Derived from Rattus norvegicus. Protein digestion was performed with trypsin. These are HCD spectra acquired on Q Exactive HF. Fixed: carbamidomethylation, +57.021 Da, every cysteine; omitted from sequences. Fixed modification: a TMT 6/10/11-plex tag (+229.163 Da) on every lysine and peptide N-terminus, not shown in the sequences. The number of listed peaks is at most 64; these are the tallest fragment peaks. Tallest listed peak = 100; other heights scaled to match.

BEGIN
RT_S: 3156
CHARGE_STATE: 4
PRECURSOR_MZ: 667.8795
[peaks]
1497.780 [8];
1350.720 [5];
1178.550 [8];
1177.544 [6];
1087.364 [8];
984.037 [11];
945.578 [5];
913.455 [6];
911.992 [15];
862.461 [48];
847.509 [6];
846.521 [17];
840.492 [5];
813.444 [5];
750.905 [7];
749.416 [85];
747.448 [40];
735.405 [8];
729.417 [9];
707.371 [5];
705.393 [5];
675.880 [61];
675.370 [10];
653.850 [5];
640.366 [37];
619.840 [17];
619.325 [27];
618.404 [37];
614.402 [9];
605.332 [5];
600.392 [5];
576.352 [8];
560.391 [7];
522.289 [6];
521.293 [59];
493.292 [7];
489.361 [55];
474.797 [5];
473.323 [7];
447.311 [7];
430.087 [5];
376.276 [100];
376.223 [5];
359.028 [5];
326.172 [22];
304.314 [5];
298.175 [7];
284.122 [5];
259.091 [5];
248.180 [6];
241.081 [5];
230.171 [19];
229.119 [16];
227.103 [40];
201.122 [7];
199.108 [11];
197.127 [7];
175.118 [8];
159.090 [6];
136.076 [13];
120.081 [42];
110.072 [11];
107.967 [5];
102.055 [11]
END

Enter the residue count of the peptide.
16 residues in total.

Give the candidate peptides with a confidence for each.
* DKVFCELFPEVVEEIK | high, 99%

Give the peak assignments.
mz,ion
102.06,imm(E)
120.08,imm(F)
199.11,int PE-28
201.12,int EV-28
227.10,int PE
229.12,int EV
230.17,cleaved tag
241.08,int EE-18
259.09,int EE
326.17,int PEV
376.28,y1
474.80,b4(2+)
489.36,y2
600.39,y3-18
618.40,y3
675.88,b7(2+)
747.45,y4
749.42,b8(2+)
846.52,y5
862.46,b10(2+)
911.99,b11(2+)
945.58,y6
984.04,y14(2+)

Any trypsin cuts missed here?
1, on the C-terminal side of K2.

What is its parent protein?
Ubiquitin-conjugating enzyme E2 J2 (Ube2j2, A0A0G2K8C5), residues 165 to 180.

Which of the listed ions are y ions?
y1, y2, y3, y4, y5, y6 and y14.

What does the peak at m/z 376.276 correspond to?
You are looking at y1 at m/z 376.276, which corresponds to the last residue (K), charge 1+.